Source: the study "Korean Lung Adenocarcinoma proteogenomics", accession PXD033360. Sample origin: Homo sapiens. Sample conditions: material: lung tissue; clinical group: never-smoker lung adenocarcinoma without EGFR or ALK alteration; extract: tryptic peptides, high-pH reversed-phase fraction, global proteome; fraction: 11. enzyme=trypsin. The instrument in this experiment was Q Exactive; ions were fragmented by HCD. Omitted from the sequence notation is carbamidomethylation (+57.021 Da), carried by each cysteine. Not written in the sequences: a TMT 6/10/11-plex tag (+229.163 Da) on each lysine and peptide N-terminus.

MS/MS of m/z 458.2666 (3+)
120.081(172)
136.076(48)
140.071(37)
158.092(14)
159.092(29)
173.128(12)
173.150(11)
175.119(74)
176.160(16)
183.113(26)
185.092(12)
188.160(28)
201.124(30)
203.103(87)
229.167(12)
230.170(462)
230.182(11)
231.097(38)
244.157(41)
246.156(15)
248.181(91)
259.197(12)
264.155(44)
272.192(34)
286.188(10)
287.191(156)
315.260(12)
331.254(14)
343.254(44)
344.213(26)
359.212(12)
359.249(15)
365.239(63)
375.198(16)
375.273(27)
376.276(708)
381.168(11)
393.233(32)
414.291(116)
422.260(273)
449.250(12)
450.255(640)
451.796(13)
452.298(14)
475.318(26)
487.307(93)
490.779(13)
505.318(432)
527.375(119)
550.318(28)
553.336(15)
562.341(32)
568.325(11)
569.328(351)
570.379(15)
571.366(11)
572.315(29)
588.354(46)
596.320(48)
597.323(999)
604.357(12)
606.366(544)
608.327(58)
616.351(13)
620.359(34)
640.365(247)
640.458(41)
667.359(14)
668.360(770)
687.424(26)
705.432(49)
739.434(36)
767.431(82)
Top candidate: GYFAVTEK, probability 0.99
Modified residues: only the fixed ones
Elemental formula: C59[13C]8H103N11[15N]2O17
Error: -1.8 ppm
Matched intensity: 83%
Cleavages seen: 7 of 7
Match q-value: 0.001
Protein match: Protein flightless-1 homolog (FLII, Q13045)
Peak assignments:
immonium F 120.081
immonium Y 136.076
internal-VT-CO 173.128
internal-VT-H2O 183.113
internal-VT 201.124
internal-TE-CO 203.103
cleaved tag 230.170
internal-TE 231.097
y2-H2O^2 244.157
a1 259.197
b1 287.191
y4-H2O^2 344.213
y1-NH3 359.249
y1 376.276
a2 422.260
b2 450.255
y2-H2O 487.307
y2 505.318
a3 569.328
y3-H2O 588.354
b3 597.323
y3 606.366
a4 640.365
b4 668.360
y4-H2O 687.424
y4 705.432
a5 739.434
b5 767.431